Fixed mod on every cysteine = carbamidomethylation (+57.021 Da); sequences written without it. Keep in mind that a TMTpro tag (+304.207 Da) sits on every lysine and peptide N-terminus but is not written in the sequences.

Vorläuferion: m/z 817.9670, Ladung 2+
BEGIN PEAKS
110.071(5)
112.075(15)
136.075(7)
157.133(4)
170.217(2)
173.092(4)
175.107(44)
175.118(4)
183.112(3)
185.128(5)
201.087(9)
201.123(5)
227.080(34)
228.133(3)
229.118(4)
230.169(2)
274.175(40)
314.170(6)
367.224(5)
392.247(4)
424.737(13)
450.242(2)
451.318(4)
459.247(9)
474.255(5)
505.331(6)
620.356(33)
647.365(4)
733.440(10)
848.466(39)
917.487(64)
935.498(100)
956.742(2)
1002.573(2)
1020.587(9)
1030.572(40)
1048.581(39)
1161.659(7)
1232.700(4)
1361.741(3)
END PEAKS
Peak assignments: y1 +R (175.118), b1 +S (392.247), b2 +L (505.331), b3 +D (620.356), b4 +L (733.440), b5 +D (848.466), b6 +S (935.498), b7 +I (1048.581), b8 +I (1161.659), b9 +A (1232.700), b10 +E (1361.741), b6-H2O (917.487), b7-H2O (1030.572), a7 (1020.587), int IA-CO (157.133), int AE-CO (173.092), int SI-H2O (183.112), int IA (185.128), int AE (201.087), int SI (201.123), int LD (229.118), int IAE (314.170)
Likeliest peptide: SLDLDSIIAEVR
Match confidence: very high
Modified residues: only the fixed ones
Monoisotopic mass: 1633.9211 Da
Mass error: -1.0 ppm
Bonds covered: 11 of 11
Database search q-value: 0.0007
Neutral mass: 1633.919 Da

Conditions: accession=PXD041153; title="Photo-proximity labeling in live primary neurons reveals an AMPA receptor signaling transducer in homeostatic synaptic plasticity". Species of origin: Rattus norvegicus. The sample: material: primary neurons. Protein digestion was performed with trypsin. The spectra were recorded on Orbitrap Exploris 480. Fragment peaks have been charge-reduced to 1+ wherever their charge could be determined.